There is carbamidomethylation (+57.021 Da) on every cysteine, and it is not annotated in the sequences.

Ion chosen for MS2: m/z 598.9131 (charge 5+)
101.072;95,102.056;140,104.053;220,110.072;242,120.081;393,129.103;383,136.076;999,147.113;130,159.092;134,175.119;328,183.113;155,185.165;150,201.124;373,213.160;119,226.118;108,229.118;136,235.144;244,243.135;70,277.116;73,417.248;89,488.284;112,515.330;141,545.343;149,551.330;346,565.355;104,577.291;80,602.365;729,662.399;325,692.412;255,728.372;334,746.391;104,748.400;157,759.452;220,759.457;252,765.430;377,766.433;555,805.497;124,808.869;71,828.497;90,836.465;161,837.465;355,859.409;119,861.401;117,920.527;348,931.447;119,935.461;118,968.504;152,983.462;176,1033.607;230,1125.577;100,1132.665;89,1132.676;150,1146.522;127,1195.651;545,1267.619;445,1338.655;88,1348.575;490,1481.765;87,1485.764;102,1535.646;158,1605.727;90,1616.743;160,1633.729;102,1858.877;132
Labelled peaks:
- 175.12: y1 +R
- 417.25: y3 +IE
- 545.34: y4 +K
- 692.41: y5 +F
- 805.50: y6 +I
- 920.53: y7 +D
- 1033.61: y8 +I
- 1132.68: y9 +V
- 577.29: b10++
- 1267.62: b11 +N
- 1338.66: b12 +A
- 1616.74: b14 +YD
- 808.87: b14++
- 1858.88: b16 +LE
- 235.14: a2
- 102.06: imm E
- 110.07: imm H
- 120.08: imm F
- 136.08: imm Y
Plausible peptides:
* YVKNTHATTHNAYDLEVIDIFKIER: 99%
Modified residues: none
Molecular formula: C135H208N36O41
Precursor mass error: -0.2 ppm
Share of listed intensity explained: 34%
Cleavages seen: 12 of 24
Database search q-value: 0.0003
From protein: Poly [ADP-ribose] polymerase 1 (PARP1, P09874)
Observed mass: 2989.529 Da

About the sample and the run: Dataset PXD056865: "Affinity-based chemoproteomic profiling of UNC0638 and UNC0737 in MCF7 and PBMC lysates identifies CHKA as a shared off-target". The sample was prepared from Homo sapiens. The sample: strain: MCF7; material: whole cell lysate; extract: affinity pull-down on immobilised UNC0965 (biotinylated UNC0638). Proteins were digested with trypsin. Data acquired on Q Exactive. The software merged each recognised isotope cluster into one peak at charge 1.